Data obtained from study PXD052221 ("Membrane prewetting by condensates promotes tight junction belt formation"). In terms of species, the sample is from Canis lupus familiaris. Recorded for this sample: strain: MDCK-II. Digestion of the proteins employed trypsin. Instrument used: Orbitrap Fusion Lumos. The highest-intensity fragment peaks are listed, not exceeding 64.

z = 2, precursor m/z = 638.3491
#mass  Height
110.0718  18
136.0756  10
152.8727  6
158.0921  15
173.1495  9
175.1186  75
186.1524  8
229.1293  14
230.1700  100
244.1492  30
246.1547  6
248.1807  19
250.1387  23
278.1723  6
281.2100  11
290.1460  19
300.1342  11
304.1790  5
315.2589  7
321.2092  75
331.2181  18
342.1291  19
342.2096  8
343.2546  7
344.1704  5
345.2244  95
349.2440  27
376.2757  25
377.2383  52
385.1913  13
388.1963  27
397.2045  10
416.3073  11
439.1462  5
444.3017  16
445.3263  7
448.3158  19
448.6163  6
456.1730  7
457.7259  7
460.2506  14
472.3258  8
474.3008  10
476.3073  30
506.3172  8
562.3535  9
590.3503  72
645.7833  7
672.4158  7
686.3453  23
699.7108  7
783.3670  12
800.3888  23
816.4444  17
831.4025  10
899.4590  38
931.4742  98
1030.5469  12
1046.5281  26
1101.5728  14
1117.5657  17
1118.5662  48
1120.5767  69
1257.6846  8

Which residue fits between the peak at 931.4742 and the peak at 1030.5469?
The observed gap, 99.0727, agrees with the residue mass of valine (V), 99.0684.

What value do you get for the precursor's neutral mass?
1274.684 Da, where the mass equals 2 times (m/z − 1.00728).

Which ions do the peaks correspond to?
175.1186: y1
246.1547: y2
345.2244: y3
460.2506: y4
686.3453: y6
800.3888: y7
899.4590: y8
377.2383: b1
476.3073: b2
590.3503: b3
816.4444: b5
931.4742: b6
1030.5469: b7
1101.5728: b8
158.0921: y1-NH3
229.1293: y2-NH3
783.3670: y7-NH3
349.2440: a1
448.3158: a2
562.3535: a3
342.1291: internal-PED
456.1730: internal-NPED
230.1700: whole tag

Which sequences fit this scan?
(tmt)-FVNPEDVAR
Estimated probability: 99%
Lower-ranked matches: none

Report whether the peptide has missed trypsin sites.
It has none.

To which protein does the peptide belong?
Heat shock 70 kDa protein 14 (MSANTD7, A0A8C0N9A1), residues 116 to 124 (other genes whose proteins hold it: 1).

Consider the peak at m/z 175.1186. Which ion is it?
m/z 175.1186: y1, the last residue (R), charge 1+.

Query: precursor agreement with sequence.
m/z (calc) = 638.3484; error = +1.1 ppm.